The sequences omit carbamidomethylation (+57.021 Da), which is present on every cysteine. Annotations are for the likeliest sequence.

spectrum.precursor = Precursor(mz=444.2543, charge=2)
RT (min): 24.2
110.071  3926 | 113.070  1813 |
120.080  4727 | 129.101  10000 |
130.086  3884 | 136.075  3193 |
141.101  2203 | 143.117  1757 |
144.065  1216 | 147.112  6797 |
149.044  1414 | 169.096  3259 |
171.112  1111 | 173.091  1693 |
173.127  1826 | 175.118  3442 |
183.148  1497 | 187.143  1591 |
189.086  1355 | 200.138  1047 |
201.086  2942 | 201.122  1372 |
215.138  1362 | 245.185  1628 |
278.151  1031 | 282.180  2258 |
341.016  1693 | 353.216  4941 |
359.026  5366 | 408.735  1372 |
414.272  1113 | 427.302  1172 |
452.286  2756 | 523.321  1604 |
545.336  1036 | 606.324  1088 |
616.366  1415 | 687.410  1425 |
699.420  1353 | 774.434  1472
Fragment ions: y1 at 147.112, y6 at 606.324, b3 at 282.180, b5 at 452.286, b6 at 523.321, y1-H2O at 129.101, y1-NH3 at 130.086, y2-H2O at 200.138, y2-NH3 at 201.122
Proposed peptide: LAPVAAM[+15.9949]AK
Probability correct: 0.75
Close rivals: AEAEARLK, 0.10
Different peptides fit this precursor.
Precursor neutral mass: 886.494 Da

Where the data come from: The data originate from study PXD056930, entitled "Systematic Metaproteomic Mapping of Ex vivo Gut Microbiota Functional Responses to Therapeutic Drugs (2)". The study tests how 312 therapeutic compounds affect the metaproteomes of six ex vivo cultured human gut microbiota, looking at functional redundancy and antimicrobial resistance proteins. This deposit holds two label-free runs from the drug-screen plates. Conditions of this sample: organism: human gut metagenome; material: feces (ex vivo cultured gut microbiota). Proteins were cut into peptides with trypsin. MS2 spectra: HCD, acquired on Orbitrap Exploris 480.